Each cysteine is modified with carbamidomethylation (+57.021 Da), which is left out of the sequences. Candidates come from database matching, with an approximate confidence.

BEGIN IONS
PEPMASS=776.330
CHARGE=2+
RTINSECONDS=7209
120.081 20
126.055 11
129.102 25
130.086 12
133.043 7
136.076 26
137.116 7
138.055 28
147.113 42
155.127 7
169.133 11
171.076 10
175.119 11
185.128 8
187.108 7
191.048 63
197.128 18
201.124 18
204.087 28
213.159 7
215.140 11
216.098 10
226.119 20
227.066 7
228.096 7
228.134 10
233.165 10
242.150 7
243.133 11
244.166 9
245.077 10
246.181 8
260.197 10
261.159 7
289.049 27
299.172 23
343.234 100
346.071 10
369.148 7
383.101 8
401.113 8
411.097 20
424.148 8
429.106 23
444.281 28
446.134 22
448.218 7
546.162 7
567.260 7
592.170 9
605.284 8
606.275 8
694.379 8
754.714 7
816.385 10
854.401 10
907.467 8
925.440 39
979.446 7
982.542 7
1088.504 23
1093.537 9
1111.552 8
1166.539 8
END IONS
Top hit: [Carbamyl]-M[Oxidation]DGTYACSYTPVK (firm, 99%)
Modifications: carbamylation on the N-terminus and oxidation on M1 | Matched intensity: 42% | Backbone bonds with an ion: 9 of 12 | Source protein: Filamin-B (FLNB, O75369) | Protein positions: 700-712 | Organism: Homo sapiens | Neutral mass: 1550.645 Da
Annotated peaks: y3 = 343.234 | b1 = 191.048 | y1 = 147.113 | y8 = 925.440 | y4 = 444.281 | imm Y = 136.076 | y1-H2O = 129.102 | y9 = 1088.504 | b4-H2O = 446.134 | y1-NH3 = 130.086 | y7 = 854.401 | y2 = 246.181 | y6 = 694.379 | imm C(cam) = 133.043

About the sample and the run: Organism of origin: Homo sapiens. Conditions of this sample: material: eutopic endometrial stromal cells; clinical group: control (no endometriosis); method: SILAC spike-in standard, Q Exactive LC-MS/MS. Digestion: trypsin. The peptide ions were fragmented by HCD.